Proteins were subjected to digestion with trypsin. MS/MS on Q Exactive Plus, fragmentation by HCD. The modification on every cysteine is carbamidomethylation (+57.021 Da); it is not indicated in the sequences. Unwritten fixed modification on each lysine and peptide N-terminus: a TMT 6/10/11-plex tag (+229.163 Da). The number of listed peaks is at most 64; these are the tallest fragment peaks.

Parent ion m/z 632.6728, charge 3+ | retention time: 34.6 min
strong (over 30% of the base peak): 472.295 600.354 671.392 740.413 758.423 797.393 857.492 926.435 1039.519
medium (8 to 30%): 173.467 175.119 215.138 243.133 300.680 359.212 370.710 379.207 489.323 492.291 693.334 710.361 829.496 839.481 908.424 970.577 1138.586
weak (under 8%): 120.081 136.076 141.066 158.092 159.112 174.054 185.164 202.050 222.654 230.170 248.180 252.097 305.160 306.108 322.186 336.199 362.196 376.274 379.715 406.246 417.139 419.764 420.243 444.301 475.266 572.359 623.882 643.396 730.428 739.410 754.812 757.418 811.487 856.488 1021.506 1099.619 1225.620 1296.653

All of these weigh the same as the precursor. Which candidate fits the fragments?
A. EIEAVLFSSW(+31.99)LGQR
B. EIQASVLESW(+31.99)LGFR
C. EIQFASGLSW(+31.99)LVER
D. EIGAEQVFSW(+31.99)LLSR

Choice B, EIQASVLESW(+31.99)LGFR.

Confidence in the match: 90%
Peak assignments:
immonium F	120.08
y1-NH3	158.09
y1	175.12
int. LE-CO	215.14
tag ion	230.17
int. LE	243.13
y2-NH3	305.16
int. SW(+31.99)	306.11
y2	322.19
b1	359.21
y3	379.21
a2	444.30
b2	472.30
y4-NH3	475.27
y4	492.29
a3	572.36
b3	600.35
a4	643.40
b4	671.39
y5-NH3	693.33
y5	710.36
a5	730.43
b5-H2O	740.41
b5	758.42
y6	797.39
a6	829.50
b6-H2O	839.48
b6	857.49
y7-H2O	908.42
y7	926.44
b7	970.58
y8-H2O	1021.51
y8	1039.52
b8	1099.62
y9	1138.59
y10	1225.62
y11	1296.65